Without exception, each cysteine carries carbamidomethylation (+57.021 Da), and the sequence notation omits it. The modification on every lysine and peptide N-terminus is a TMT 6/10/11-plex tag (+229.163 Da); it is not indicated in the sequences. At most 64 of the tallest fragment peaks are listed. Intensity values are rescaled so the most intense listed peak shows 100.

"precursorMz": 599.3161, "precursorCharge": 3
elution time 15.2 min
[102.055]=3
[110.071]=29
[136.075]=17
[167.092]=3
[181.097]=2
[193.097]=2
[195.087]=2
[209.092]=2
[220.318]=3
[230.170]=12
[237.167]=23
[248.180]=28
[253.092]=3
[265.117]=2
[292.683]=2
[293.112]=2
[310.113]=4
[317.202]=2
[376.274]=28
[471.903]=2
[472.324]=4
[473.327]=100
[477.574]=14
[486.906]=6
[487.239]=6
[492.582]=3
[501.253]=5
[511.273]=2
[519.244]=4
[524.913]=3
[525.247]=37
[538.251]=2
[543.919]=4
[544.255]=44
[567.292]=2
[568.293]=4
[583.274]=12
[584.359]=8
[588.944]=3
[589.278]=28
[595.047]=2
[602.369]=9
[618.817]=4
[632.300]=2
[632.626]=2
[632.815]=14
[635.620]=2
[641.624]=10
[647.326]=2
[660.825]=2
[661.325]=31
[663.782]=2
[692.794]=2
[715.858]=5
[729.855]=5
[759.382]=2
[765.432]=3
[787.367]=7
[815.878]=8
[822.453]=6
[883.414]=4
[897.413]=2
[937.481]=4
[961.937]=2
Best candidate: NASDAAM(ox)QGETVK (prob. 60%)
Peak assignments: 102.055 = imm. E | 230.170 = intact tag | 376.274 = y1 | 759.382 = b6

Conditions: The analysed material came from Oceanidesulfovibrio marinus. Conditions of this sample: run type: fraction series; strain: CS1; material: cells. Protein cleavage by trypsin. These are HCD spectra acquired on Q Exactive Plus.